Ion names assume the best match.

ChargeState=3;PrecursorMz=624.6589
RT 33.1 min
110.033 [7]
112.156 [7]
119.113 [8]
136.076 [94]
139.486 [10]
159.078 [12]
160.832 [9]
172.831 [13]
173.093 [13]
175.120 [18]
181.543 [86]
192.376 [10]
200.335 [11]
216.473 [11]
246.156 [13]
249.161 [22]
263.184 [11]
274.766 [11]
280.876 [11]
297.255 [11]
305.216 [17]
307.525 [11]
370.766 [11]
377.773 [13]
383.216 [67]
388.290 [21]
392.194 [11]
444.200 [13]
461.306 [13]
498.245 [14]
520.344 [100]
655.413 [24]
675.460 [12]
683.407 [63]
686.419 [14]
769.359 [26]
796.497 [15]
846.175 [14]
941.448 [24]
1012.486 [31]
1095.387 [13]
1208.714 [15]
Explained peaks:
* 175.12 = y1
* 246.16 = y2
* 383.22 = y3
* 498.25 = y4
* 520.34 = b2
* 683.41 = b3
* 796.50 = b4
* 769.36 = y7-CH4SO
* 941.45 = y9-CH4SO
* 1012.49 = y10-CH4SO
* 655.41 = a3
* 159.08 = internal AS
* 173.09 = internal AT
* 136.08 = imm(Y)
* 305.22 = intact tag
Best candidate: SK(tmtpro)YLATASTM(ox)DHAR
Confidence in the match: 0.99
Other candidates: none in contention
Modified residues: a TMTpro tag on K2 and oxidation on M10
Precursor mass error: +0.9 ppm
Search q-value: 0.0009
Organism: Mus musculus
Measured neutral mass: 1870.955 Da

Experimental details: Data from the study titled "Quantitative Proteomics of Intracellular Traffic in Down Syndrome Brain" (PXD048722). The origin of the sample is Mus musculus. The sample: strain: Ts65Dn x B6C3F1 offspring; material: cerebral cortex synaptic fraction; extract: Triton-insoluble synaptic fraction. Digested with trypsin. Mass spectrometer: Orbitrap Fusion.